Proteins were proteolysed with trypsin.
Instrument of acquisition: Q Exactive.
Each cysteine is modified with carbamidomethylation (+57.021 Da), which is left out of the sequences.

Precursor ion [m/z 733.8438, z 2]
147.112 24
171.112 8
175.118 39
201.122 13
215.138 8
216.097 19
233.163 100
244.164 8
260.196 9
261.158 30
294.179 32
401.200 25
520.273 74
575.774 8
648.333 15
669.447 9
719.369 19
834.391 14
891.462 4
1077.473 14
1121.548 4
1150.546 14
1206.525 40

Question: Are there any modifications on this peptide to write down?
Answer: No reportable modification.

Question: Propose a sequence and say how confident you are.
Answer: FIEDQDAGAPEFK (very high)

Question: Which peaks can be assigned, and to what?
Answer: 233.163: a2+, 520.273: y4+, 1206.525: y11+, 294.179: y2+, 261.158: b2+, 147.112: y1+, 719.369: y7+, 648.333: y6+, 834.391: y8+, 1077.473: y10+

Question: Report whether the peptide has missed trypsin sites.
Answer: Missed sites: 0.